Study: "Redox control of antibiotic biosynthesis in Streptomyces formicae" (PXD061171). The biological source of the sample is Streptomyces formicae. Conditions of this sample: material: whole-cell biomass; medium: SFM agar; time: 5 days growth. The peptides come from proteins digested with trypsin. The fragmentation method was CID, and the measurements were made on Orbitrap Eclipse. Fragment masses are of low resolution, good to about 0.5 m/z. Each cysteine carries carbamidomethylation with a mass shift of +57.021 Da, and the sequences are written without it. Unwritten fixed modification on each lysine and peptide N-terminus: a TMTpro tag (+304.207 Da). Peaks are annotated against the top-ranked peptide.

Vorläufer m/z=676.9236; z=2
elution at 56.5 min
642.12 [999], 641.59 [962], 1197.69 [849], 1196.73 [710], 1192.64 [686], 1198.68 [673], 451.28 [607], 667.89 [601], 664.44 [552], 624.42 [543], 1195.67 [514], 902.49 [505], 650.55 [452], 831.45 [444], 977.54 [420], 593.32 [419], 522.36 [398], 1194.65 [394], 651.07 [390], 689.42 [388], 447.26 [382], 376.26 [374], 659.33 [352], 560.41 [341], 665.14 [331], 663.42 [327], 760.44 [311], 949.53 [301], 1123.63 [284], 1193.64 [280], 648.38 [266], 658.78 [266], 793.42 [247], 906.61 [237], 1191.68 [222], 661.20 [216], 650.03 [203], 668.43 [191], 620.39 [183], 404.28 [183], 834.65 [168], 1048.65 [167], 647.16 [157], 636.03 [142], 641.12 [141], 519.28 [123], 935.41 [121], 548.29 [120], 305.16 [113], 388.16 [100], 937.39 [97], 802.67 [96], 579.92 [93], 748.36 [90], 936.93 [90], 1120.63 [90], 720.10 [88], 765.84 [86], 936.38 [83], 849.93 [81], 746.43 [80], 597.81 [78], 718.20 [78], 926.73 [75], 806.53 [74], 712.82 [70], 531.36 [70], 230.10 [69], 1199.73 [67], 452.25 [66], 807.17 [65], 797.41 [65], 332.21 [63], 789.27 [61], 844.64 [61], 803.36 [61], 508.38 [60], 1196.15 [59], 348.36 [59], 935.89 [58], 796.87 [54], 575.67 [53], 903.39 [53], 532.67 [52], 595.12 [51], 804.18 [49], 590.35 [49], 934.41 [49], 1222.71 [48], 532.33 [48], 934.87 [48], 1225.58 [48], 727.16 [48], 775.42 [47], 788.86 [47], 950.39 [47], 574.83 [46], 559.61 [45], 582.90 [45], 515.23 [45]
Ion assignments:
451.28: y1+
667.89: precursor-H2O++
664.44: y4+
902.49: b7+
831.45: b6+
977.54: y7+
593.32: y3+
522.36: y2+
689.42: b4+
447.26: b2+
376.26: b1+
560.41: b3+
760.44: b5+
793.42: y5+
906.61: y6+
452.25: y1+ isotope
348.36: a1+
903.39: b7+ isotope
775.42: y5-H2O+
Candidate sequences:
1. AALEAAAK (prob. 0.99)
Mods: only the fixed ones
Monoisotopic mass: 1351.8320 Da
Error: +0.4 ppm
Bonds covered: 7 of 7
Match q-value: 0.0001
From protein: Putative oxidoreductase (KY5_4544, A0A291QD64)
Protein positions: 284-291
Species: Streptomyces formicae
Neutral mass: 1351.833 Da